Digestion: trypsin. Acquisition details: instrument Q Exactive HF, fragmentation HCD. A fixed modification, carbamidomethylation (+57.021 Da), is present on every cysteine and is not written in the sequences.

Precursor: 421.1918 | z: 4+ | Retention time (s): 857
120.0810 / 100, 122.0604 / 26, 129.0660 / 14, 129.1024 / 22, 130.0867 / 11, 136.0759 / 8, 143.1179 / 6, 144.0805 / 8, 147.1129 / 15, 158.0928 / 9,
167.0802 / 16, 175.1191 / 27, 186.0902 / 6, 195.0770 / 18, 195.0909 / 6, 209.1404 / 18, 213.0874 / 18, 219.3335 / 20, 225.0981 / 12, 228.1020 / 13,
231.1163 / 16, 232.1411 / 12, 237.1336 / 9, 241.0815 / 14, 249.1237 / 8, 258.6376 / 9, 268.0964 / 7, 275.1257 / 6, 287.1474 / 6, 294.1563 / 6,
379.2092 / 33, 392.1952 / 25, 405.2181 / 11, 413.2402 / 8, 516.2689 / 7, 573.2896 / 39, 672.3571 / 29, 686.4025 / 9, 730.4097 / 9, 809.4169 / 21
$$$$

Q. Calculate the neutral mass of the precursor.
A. Applying (m/z − 1.00728) × 4 yields 1680.738 Da.

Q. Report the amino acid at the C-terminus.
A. Arginine, written R.

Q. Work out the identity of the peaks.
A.
| m/z | ion |
|---|---|
| 175.1191 | y1 |
| 232.1411 | y2 |
| 379.2092 | y3 |
| 516.2689 | y4 |
| 258.6376 | y4 2+ |
| 573.2896 | y5 |
| 287.1474 | y5 2+ |
| 672.3571 | y6 |
| 809.4169 | y7 |
| 158.0928 | y1-NH3 |
| 241.0815 | b2-H2O |
| 209.1404 | internal HV-CO |
| 225.0981 | internal SH |
| 237.1336 | internal HV |
| 275.1257 | internal HH |
| 294.1563 | internal HVG |
| 120.0810 | immonium F |

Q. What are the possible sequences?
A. EEEFNSHHVGHFGR
Assignment confidence: 0.99
Alternatives: -

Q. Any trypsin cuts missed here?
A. None were missed.